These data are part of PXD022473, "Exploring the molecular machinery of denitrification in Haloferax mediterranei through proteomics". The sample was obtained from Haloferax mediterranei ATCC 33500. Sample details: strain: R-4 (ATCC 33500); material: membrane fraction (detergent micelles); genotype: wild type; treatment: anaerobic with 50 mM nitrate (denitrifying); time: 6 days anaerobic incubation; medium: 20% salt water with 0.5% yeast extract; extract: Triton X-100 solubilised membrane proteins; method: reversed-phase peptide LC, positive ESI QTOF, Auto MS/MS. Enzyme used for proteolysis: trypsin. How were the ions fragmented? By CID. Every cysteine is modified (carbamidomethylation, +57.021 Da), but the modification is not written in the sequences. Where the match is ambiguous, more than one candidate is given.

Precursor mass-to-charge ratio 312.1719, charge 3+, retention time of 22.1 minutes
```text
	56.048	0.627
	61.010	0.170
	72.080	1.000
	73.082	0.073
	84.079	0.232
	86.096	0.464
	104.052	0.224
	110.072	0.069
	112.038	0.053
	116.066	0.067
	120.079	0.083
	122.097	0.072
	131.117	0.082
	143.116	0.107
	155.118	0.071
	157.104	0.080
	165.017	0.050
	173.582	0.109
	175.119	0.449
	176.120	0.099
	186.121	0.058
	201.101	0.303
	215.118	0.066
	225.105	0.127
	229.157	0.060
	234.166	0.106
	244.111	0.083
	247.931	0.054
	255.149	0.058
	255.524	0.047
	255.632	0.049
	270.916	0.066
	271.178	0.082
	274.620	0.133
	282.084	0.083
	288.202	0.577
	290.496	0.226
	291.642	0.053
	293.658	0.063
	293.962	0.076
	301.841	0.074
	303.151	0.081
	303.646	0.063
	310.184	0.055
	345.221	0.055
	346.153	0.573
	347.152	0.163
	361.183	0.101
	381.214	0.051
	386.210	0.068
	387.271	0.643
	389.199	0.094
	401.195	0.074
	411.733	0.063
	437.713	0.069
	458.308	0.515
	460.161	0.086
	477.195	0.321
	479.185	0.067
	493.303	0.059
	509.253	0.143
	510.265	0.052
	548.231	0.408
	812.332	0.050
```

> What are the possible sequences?
1. KGCMAVIR, probability 99%

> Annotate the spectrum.
V immonium at 72.080, y3 at 387.271, y2 at 288.202, b3 at 346.153, y4 at 458.308, L/I immonium at 86.096, y1 at 175.119, b5 at 548.231, b4 at 477.195, K-NH3 immonium at 84.079, M immonium at 104.052, b5++ at 274.620, b3++ at 173.582, y1 13C at 176.120, b4-NH3 at 460.161, y2-NH3 at 271.178, V immonium 13C at 73.082, b2 at 186.121

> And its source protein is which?
Copper-containing nitrite reductase (aniA, I3R6L2), residues 337 to 344.

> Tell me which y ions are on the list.
y1, y2, y3 and y4.

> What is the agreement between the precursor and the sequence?
The m/z calculates to 312.1702, so the error is +5.4 ppm.

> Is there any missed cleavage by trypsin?
It contains 1, located after K1.